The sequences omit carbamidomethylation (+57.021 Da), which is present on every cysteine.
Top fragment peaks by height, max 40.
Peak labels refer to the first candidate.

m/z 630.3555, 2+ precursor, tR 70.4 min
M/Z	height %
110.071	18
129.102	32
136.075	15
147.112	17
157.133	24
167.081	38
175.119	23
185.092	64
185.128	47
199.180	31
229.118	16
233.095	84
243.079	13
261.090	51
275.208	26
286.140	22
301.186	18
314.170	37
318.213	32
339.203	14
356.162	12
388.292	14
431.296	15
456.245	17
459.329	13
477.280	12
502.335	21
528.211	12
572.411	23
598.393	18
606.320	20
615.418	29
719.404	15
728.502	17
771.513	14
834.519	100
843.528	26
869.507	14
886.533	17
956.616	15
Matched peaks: {"147.112": "y1 +K", "318.213": "y2 +K[Carbamyl]", "431.296": "y3 +I", "502.335": "y4 +A", "615.418": "y5 +L", "771.513": "y7 +GV", "886.533": "y8 +D", "261.090": "b2 +EM", "129.102": "y1-H2O", "301.186": "y2-NH3", "598.393": "y5-NH3", "869.507": "y8-NH3", "243.079": "b2-H2O", "356.162": "b3-H2O", "528.211": "b5-H2O", "233.095": "a2", "286.140": "int(LDG)"}
ID: EMLDGVLAIK[Carbamyl]K - highly likely, 90%
Modifications: carbamylation on K10; Molecular formula: C55H98N14O17S; Theoretical neutral mass: 1258.6955 Da; Precursor mass error: +0.7 ppm; Share of listed intensity explained: 40%; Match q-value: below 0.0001; Organism: Dreissena polymorpha; Residues whose order the peaks leave open: E1-M2, G5-V6

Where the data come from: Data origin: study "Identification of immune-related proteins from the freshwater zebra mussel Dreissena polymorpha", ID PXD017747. Sample source (organism): Dreissena polymorpha. The digestion used trypsin. Measurements were performed with Q Exactive HF as the instrument.